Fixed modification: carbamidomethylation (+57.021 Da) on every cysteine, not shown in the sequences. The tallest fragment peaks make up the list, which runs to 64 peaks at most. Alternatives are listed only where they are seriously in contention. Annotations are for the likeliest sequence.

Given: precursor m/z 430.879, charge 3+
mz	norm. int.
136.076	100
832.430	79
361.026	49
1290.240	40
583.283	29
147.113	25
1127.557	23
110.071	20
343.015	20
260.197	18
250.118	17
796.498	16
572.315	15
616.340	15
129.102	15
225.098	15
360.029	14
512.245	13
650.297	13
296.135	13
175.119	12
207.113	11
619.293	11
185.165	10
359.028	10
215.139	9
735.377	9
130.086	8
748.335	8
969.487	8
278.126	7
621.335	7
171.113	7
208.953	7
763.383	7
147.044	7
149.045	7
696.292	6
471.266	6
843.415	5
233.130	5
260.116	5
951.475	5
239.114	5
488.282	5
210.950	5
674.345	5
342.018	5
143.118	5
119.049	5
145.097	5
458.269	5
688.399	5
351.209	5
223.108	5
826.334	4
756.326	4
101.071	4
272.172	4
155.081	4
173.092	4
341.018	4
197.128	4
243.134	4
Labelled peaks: {"y1 +R": 175.119, "y2 +P": 272.172, "y4 +AQ": 471.266, "y5 +T": 572.315, "y6 +Y": 735.377, "y7 +P": 832.430, "y8 +H": 969.487, "y10 +AS": 1127.557, "y8-H2O": 951.475, "a2": 207.113, "internal ASH-H2O": 278.126, "internal ASH": 296.135, "Imm-Q": 101.071, "Imm-H": 110.071, "Imm-Y": 136.076}
Interpretation: YASHPYTAQPR (99%)
Molecular formula: C58H83N17O17; Calculated mass: 1289.6153 Da; Neutral mass: 1289.615 Da; Residues whose order the peaks leave open: A2-S3, A8-Q9

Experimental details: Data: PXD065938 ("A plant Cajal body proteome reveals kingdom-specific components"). Derived from Nicotiana benthamiana. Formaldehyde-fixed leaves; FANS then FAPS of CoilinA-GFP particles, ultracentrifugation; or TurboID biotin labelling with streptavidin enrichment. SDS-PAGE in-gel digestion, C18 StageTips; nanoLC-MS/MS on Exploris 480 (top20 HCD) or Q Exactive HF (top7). Experimental condition: material: leaf nuclear fractions and isolated Cajal bodies; extract: fluorescence-activated sorted nuclei and particles, crosslink reversed; method: label-free, Orbitrap Exploris 480, top20 HCD; pooled peak list. Proteins were cut into peptides with trypsin. Fragments with a clear isotope pattern were recalculated as singly charged ions.